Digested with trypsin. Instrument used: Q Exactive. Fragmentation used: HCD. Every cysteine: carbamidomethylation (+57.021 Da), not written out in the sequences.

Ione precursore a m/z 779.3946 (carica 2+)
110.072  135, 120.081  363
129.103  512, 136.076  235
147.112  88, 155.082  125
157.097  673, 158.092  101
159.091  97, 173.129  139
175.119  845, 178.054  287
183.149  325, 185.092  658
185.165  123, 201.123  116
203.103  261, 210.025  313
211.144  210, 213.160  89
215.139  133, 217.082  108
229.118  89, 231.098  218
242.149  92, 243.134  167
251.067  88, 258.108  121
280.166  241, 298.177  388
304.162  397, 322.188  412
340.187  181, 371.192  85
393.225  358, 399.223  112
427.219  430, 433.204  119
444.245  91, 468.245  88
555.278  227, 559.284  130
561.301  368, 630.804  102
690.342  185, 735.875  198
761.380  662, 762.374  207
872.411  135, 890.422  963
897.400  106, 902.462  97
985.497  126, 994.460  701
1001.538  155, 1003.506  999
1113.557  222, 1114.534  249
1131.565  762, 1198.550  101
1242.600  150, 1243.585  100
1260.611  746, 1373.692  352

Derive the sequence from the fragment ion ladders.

Converting the precursor at m/z 779.3946 (2+) to neutral mass gives 1556.775 Da.

We read the y series from the C-terminus, starting from water plus a proton (19.018):
y1 175.119: +156.101 = R
y2 304.162: +129.043 = E
y3 433.204: +129.042 = E
y4 561.301: +128.097 = K
y5 690.342: +129.041 = E
y6 761.380: +71.038 = A
y7 890.422: +129.042 = E
y8 1003.506: +113.084 = L/I
y9 1131.565: +128.059 = Q
y10 1260.611: +129.046 = E
y11 1373.692: +113.081 = L/I
End of the y ladder to MH+: 184.09 = tentatively P + S, order unknown

b series, read from the N-terminus, beginning at a proton (1.007):
b2 185.092: +184.085 = tentatively P + S, order unknown
b3 298.177: +113.085 = L/I
b4 427.219: +129.042 = E
b5 555.278: +128.059 = Q

Partial sequence: {184.085}LEQLEAEKEER. Each L may be isoleucine.

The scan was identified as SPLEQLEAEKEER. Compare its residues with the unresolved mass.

SP weighs 184.085, for the gap of 184.085.
Whole peptide: calculated 1556.768 Da, measured 1556.775.

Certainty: firm, 99%
Peaks accounted for:
175.119: y1
304.162: y2
433.204: y3
561.301: y4
690.342: y5
761.380: y6
890.422: y7
1003.506: y8
1131.565: y9
1260.611: y10
630.804: y10++
1373.692: y11
735.875: y12++
185.092: b2
298.177: b3
427.219: b4
555.278: b5
158.092: y1-NH3
872.411: y7-H2O
985.497: y8-H2O
1113.557: y9-H2O
1114.534: y9-NH3
1242.600: y10-H2O
1243.585: y10-NH3
280.166: b3-H2O
157.097: a2
399.223: a4
183.149: internal PL-CO
211.144: internal PL
215.139: internal LE-CO
242.149: internal QL
243.134: internal LE
258.108: internal EQ
340.187: internal PLE
371.192: internal LEQ
468.245: internal PLEQ